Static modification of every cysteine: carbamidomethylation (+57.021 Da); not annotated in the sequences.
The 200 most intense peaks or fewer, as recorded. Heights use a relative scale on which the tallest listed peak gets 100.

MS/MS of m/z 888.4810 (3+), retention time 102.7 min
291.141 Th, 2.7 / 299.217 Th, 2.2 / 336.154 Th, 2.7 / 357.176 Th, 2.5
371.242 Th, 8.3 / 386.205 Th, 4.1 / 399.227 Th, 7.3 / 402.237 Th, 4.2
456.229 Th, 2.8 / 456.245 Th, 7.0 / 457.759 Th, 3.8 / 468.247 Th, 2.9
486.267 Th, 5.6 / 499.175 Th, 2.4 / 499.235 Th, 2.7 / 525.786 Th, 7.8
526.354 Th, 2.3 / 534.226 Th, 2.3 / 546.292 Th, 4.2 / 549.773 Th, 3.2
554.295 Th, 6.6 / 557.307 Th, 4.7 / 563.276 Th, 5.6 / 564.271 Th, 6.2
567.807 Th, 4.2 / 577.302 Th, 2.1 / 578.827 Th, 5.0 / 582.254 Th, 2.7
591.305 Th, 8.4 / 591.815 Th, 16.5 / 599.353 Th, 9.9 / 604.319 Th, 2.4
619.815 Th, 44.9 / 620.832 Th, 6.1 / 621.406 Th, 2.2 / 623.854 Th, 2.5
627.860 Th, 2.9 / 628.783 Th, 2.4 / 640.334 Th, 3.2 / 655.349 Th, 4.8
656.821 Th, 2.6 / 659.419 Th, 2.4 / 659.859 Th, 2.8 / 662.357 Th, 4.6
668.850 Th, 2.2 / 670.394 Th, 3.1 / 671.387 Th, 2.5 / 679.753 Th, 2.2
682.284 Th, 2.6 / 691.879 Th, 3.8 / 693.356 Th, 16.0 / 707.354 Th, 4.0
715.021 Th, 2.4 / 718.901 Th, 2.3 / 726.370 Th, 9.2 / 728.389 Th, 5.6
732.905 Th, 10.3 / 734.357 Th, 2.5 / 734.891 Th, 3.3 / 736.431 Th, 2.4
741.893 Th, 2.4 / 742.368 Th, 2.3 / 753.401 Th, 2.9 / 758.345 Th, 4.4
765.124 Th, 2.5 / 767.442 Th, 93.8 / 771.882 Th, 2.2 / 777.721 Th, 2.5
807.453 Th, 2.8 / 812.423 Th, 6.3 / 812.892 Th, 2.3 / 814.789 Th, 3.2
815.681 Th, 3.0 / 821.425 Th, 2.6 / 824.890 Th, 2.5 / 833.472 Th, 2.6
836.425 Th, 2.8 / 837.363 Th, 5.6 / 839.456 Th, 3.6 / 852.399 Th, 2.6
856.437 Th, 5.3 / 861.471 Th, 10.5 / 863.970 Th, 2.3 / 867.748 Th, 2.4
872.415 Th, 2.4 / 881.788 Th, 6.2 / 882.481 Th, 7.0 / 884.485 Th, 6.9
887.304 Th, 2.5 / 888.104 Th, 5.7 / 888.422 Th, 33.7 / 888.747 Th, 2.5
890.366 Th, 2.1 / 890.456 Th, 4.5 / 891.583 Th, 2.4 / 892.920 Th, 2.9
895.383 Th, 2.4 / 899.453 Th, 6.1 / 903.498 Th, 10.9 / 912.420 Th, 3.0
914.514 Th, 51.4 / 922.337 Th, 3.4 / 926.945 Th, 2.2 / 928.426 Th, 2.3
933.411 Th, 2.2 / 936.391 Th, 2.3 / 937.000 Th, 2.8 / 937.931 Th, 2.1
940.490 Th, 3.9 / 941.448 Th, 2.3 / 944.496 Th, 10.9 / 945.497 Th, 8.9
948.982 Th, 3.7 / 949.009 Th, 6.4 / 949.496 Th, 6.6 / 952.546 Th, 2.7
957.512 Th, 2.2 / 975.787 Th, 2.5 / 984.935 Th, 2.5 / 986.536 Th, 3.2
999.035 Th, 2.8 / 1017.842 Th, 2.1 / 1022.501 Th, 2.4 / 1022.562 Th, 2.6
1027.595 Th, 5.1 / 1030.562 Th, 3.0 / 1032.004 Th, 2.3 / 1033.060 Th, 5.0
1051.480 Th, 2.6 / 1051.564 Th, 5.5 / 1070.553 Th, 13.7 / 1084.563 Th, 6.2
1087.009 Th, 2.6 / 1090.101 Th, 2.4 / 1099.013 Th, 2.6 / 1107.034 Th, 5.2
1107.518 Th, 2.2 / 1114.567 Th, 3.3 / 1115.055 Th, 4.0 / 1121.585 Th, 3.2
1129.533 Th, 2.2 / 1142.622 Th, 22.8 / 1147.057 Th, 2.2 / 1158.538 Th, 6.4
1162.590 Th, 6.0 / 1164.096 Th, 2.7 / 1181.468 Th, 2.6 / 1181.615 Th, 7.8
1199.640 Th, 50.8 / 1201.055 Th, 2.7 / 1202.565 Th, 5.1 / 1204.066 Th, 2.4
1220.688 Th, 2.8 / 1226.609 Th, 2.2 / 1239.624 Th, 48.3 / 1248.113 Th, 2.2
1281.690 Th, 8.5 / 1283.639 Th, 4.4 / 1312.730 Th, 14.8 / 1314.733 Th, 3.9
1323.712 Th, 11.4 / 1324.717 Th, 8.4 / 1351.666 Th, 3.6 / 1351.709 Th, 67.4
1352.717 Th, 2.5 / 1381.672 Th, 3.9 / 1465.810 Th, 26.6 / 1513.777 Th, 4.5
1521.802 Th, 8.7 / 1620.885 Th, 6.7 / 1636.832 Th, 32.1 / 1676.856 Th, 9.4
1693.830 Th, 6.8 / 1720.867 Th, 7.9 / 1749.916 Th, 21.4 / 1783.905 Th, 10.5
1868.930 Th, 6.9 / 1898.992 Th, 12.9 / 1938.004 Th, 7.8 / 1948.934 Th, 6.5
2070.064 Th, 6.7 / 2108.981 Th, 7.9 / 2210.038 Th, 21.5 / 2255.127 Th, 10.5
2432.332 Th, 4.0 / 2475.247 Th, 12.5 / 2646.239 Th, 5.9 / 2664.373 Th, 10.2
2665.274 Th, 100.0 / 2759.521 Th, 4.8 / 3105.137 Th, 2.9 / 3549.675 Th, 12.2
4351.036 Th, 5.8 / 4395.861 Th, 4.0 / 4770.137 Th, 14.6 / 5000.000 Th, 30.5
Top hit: IVHDDLPIFMGLIGDLFPALDVPR (99%)
Monoisotopic mass: 2662.4193 Da; Error: +0.7 ppm; Explained intensity: 40%; Bond coverage: 15 of 23; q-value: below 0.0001; Precursor neutral mass: 2662.421 Da
Fragment ions:
ion	m/z
y3	371.24
internal-LIGD	399.23
y8++	457.76
y4	486.27
b9++	525.79
b10++	591.31
y11-NH3++	591.82
y5	599.35
b11++	619.82
y6	670.39
b6	693.36
b13++	732.91
y7	767.44
y15++	807.45
precursor-H2O+++	882.48
b8	903.50
y8	914.51
b17++	949.01
y9	1027.60
b19++	1033.06
y10	1142.62
b10	1181.62
y11	1199.64
y12	1312.73
a12	1323.71
a12 isotope	1324.72
b12	1351.71
b12 isotope	1352.72
y14-NH3	1465.81
b14	1521.80
b15	1636.83
b16	1749.92

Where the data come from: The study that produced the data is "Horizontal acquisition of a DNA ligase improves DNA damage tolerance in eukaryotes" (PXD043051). Organism: Adineta vaga. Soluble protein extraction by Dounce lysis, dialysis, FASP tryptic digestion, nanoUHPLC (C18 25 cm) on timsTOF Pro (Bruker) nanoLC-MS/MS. The sample: material: whole animal soluble protein extract. The enzyme used for digestion was trypsin. Measurements were performed with timsTOF Pro as the instrument.